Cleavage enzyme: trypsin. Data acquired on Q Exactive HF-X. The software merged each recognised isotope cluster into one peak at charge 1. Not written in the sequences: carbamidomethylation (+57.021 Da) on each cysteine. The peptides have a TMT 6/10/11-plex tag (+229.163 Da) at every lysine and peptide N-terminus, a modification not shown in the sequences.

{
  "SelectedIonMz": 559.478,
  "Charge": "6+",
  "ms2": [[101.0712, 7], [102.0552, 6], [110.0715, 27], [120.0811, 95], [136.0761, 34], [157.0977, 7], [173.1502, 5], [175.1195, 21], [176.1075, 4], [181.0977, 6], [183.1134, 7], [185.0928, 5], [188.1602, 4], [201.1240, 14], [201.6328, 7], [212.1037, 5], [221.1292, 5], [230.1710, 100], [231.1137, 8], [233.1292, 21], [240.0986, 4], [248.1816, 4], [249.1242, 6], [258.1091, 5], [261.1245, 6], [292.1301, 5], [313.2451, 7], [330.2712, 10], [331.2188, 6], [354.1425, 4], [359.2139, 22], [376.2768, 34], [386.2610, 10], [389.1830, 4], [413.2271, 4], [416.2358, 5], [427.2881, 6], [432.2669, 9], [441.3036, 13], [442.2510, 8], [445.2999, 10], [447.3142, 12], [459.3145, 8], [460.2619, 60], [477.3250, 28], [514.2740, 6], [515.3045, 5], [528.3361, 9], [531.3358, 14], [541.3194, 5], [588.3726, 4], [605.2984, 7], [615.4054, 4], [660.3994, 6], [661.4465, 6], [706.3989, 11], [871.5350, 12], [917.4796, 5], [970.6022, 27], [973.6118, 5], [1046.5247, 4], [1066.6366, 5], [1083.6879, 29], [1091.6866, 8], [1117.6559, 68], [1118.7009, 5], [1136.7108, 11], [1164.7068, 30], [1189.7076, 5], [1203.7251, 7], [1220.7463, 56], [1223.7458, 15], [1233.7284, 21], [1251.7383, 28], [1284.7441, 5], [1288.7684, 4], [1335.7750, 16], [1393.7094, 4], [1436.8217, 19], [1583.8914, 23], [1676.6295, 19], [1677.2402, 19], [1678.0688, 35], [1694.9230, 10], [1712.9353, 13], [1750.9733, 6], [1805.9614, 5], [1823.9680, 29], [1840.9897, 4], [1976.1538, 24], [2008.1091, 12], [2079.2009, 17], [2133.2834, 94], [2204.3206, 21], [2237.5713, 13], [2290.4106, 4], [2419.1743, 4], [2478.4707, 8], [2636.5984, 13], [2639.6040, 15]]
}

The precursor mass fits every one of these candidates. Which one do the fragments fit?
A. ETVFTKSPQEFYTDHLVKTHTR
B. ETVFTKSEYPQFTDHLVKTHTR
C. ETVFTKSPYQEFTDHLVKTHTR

Select C (ETVFTKSPYQEFTDHLVKTHTR).

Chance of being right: 0.99
Interpreted peaks: 101.0712 [imm. Q], 102.0552 [imm. E], 110.0715 [imm. H], 120.0811 [imm. F], 136.0761 [imm. Y], 157.0977 [internal SP-CO], 175.1195 [y1], 183.1134 [internal TV-H2O], 185.0928 [internal SP], 201.1240 [internal TV], 221.1292 [internal FT-CO], 230.1710 [cleaved tag], 231.1137 [internal FT-H2O], 233.1292 [internal PY-CO], 240.0986 [internal QE-H2O], 249.1242 [internal FT], 258.1091 [internal QE], 261.1245 [internal PY], 292.1301 [internal YQ], 331.2188 [a1], 354.1425 [internal TDH], 359.2139 [b1], 389.1830 [internal PYQ], 413.2271 [y3], 427.2881 [internal KS-H2O], 432.2669 [a2], 441.3036 [internal TK-H2O], 442.2510 [b2-H2O], 445.2999 [internal KS], 459.3145 [internal TK], 460.2619 [b2], 514.2740 [y4], 531.3358 [a3], 541.3194 [b3-H2O], 706.3989 [b4], 871.5350 [y5], 970.6022 [y6], 1083.6879 [y7], 1136.7108 [a6], 1164.7068 [b6], 1203.7251 [y8-NH3], 1220.7463 [y8], 1223.7458 [a7], 1233.7284 [b7-H2O], 1251.7383 [b7], 1335.7750 [y9], 1436.8217 [y10], 1583.8914 [y11], 1694.9230 [y12-H2O], 1712.9353 [y12], 1823.9680 [y13-NH3], 1840.9897 [y13]